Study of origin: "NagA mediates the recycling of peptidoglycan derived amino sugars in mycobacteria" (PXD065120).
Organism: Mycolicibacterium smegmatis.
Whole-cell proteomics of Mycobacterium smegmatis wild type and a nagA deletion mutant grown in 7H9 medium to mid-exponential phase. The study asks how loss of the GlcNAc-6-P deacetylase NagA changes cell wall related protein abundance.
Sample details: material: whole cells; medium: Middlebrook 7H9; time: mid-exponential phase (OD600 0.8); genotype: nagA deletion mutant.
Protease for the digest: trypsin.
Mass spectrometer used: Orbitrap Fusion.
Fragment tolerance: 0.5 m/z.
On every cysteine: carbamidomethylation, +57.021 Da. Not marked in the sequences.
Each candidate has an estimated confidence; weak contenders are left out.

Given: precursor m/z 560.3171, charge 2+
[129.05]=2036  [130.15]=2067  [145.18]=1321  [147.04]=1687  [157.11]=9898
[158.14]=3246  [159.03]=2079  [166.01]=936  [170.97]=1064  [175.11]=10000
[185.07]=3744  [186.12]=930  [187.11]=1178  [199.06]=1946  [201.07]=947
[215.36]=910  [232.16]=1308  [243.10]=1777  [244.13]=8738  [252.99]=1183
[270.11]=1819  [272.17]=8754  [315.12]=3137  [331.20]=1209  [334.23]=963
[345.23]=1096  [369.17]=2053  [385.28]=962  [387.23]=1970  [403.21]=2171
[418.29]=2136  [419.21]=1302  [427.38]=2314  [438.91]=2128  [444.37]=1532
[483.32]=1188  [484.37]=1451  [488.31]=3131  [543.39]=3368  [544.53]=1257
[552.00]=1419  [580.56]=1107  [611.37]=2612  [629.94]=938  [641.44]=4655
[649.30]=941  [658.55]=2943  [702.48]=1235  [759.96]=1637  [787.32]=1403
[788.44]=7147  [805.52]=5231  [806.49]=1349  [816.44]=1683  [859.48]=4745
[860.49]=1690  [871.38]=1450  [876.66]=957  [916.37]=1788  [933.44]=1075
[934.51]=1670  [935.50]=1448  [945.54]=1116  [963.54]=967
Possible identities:
  SGVAFDVLRR (confidence 0.99)
Mods: none | Formula: C49H82N16O14 | Mass error: +0.0 ppm | Protein's organism: Mycolicibacterium smegmatis | Order not fixed by the main ion series: S1-G2
Labelled peaks: {"145.18": "b2", "157.11": "y1-H2O", "175.11": "y1", "244.13": "b3", "315.12": "b4", "331.20": "y2", "403.21": "y6 2+", "438.91": "y7 2+", "444.37": "y3", "488.31": "y8 2+", "543.39": "y4", "544.53": "y4 13C", "658.55": "y5", "788.44": "y6-NH3", "805.52": "y6", "806.49": "y6 13C", "859.48": "y7-NH3", "860.49": "y7-NH3 13C", "876.66": "y7", "945.54": "b9"}